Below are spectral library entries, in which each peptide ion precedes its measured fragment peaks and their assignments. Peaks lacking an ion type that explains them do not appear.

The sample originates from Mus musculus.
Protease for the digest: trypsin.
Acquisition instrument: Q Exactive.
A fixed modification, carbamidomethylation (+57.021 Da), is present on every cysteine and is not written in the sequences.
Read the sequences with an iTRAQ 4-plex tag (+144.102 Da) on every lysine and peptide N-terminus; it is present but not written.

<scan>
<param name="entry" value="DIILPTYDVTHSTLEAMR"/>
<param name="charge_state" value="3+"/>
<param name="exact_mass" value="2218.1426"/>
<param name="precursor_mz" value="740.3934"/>
<Mz>110.0710 136.0760 145.1080 175.1190 260.1350 345.2260 373.2200 458.3100 477.1980 486.3040 599.3860 720.3690 807.4020 944.4610 1045.5081 1144.5740 1259.5990</Mz>
<RelativeIntensity>71 68 20 76 48 18 90 29 32 100 65 20 98 37 67 24 18</RelativeIntensity>
<annotation>"immonium H" "immonium Y" "cleaved tag" "y1" "b1" "a2" "b2" "a3" "internal PTYD" "b3" "b4" "y6" "y7" "y8" "y9" "y10" "y11"</annotation>
</scan>
P(correct): 90%

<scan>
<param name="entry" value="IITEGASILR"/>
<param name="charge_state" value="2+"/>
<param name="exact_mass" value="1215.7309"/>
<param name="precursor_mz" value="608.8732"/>
<Mz>145.1080 158.0920 175.1190 230.1980 258.1930 271.1770 371.2780 616.3780 745.4200 798.4520 816.4590 846.4680 959.5520</Mz>
<RelativeIntensity>53 8 45 15 32 9 11 41 23 9 6 68 100</RelativeIntensity>
<annotation>"cleaved tag" "y1-17" "y1" "a1" "b1" "y2-17" "b2" "y6" "y7" "b7-18" "b7" "y8" "y9"</annotation>
</scan>
P(correct): 99%